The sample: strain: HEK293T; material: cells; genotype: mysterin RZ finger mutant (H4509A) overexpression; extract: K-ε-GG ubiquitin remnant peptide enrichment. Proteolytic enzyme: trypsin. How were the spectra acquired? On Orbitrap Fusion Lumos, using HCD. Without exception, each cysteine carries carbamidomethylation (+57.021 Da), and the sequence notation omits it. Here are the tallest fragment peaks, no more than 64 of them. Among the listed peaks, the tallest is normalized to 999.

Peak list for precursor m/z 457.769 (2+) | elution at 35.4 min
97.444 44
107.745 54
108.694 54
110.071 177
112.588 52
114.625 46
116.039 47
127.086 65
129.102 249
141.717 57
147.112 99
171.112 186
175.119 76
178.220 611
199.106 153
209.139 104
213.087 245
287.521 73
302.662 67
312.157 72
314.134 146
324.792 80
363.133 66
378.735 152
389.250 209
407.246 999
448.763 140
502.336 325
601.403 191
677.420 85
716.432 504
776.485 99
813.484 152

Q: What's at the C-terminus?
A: K = lysine.

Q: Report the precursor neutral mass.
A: It comes to 913.523 Da, via (m/z − 1.00728) × 2.

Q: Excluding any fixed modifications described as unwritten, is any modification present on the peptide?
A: Affirmative: a diglycine remnant of ubiquitin on K6.

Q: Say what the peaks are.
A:
| m/z | ion |
|---|---|
| 147.112 | y1 |
| 389.250 | y2 |
| 502.336 | y3 |
| 601.403 | y4 |
| 716.432 | y5 |
| 813.484 | y6 |
| 407.246 | y6 2+ |
| 199.106 | b2 |
| 314.134 | b3 |
| 129.102 | y1-H2O |
| 171.112 | a2 |
| 448.763 | parent-H2O 2+ |
| 213.087 | int(PD) |
| 312.157 | int(PDV) |

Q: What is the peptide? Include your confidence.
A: TPDVLK[+114.0429]K (confidence 0.99)

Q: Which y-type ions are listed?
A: y1, y2, y3, y4, y5 and y6.

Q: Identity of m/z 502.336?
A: The peak at m/z 502.336 is assigned to y3, which represents the last 3 residues (LKK), charge 1+.

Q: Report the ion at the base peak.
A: Assignment for m/z 407.246: y6 2+, i.e. the last 6 residues (PDVLKK), charge 2+.